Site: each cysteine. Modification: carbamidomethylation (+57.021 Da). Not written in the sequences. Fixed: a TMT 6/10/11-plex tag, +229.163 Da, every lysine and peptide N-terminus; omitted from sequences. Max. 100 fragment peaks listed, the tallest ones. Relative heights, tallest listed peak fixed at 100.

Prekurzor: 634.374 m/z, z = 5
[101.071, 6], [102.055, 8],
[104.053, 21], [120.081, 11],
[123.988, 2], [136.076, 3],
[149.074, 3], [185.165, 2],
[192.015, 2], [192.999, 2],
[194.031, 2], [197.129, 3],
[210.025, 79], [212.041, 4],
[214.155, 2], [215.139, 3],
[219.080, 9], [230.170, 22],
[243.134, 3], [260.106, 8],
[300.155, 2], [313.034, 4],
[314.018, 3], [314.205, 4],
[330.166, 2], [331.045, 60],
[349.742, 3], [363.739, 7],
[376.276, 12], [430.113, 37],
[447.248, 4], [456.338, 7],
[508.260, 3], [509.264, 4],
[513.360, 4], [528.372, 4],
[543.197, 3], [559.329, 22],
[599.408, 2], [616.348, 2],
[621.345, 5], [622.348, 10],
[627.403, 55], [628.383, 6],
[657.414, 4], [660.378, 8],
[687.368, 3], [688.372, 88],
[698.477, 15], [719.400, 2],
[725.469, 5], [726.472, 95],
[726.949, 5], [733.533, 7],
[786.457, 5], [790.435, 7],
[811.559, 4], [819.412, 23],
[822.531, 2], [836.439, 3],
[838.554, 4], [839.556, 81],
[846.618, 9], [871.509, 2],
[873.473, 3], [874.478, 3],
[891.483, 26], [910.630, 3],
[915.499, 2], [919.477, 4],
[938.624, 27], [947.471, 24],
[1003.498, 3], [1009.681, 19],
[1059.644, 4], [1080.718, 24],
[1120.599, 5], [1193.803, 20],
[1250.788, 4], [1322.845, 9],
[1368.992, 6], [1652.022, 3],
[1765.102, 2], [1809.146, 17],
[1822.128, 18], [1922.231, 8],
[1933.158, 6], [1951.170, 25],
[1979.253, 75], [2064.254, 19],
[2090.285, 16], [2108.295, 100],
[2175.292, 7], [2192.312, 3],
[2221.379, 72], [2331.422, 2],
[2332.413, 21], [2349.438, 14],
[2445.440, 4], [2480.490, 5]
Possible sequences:
  TDLEMQIEGLKEELAYLKK (prob. 99%)
Modifications: only the fixed ones | Elemental formula: C132[13C]16H247N27[15N]4O41S | Share of listed intensity explained: 48% | Backbone bonds with an ion: 15 of 18 | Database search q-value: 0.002
Annotated peaks:
| m/z | ion |
|---|---|
| 101.07 | immonium Q |
| 102.06 | immonium E |
| 104.05 | immonium M |
| 136.08 | immonium Y |
| 215.14 | internal-LE-CO |
| 230.17 | cleaved tag |
| 243.13 | internal-LE |
| 260.11 | internal-MQ |
| 300.16 | internal-IEG |
| 376.28 | y1 |
| 528.37 | internal-GLK |
| 559.33 | b3 |
| 616.35 | internal-KEE |
| 657.41 | internal-EGLK |
| 660.38 | a4 |
| 688.37 | b4 |
| 733.53 | y2 |
| 819.41 | b5 |
| 846.62 | y3 |
| 919.48 | a6 |
| 947.47 | b6 |
| 1009.68 | y4 |
| 1080.72 | y5 |
| 1193.80 | y6 |
| 1322.85 | y7 |
| 1809.15 | y9 |
| 1922.23 | y10 |
| 1979.25 | y11 |
| 2090.29 | y12-H2O |
| 2108.30 | y12 |
| 2221.38 | y13 |
| 2331.42 | y14-H2O |
| 2332.41 | y14-NH3 |
| 2349.44 | y14 |
| 2480.49 | y15 |

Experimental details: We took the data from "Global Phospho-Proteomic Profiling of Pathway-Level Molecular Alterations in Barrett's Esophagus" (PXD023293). This sample is of Homo sapiens origin. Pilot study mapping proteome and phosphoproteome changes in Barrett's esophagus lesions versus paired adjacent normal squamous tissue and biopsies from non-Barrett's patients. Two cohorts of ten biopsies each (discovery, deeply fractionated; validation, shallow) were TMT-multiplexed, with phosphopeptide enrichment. Recorded for this sample: material: esophageal biopsy; multiplexed: Barrett's esophagus, paired adjacent normal and non-Barrett's control biopsies. Proteolysis: trypsin. Measurements were performed with Q Exactive HF-X as the instrument. Fragment m/z values are singly charged equivalents where a charge could be assigned, and as recorded otherwise.